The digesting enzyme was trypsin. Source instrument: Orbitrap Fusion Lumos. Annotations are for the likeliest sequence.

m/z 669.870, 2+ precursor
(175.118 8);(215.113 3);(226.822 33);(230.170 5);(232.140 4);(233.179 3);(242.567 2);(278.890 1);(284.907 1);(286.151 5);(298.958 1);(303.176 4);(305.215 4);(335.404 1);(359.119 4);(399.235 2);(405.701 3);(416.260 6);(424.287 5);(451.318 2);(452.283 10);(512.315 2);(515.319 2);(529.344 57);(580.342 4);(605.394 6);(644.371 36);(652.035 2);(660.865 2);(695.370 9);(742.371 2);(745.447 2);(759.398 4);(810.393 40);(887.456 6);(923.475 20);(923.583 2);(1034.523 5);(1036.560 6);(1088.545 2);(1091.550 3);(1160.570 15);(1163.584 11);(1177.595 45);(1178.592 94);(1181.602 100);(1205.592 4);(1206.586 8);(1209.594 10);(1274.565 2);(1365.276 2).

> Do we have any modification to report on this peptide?
Yes, the peptide is modified: a TMTpro tag on the N-terminus.

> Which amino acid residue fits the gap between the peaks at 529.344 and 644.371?
Delta = 115.027; match: aspartate (D) (residue mass 115.027).

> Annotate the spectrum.
y1 at 175.12, y2-NH3 at 215.11, y2 at 232.14, y3-NH3 at 286.15, y3 at 303.18, intact tag at 305.22, internal QDD at 359.12, y4-NH3 at 399.24, y4 at 416.26, a1 at 424.29, b1 at 452.28, y5-NH3 at 512.32, y5 at 529.34, b2 at 580.34, y6 at 644.37, precursor-H2O 2+ at 660.87, b3 at 695.37, y7-NH3 at 742.37, y7 at 759.40, b4 at 810.39, y8 at 887.46, b5 at 923.48, b6 at 1036.56

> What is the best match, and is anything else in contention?
(tmtpro)-FQDDILAGR (0.99)

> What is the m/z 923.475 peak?
The m/z 923.475 peak is b5, meaning the first 5 residues (FQDDI), charge 1+.

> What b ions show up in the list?
b1, b2, b3, b4, b5 and b6.

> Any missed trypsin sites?
Zero missed sites.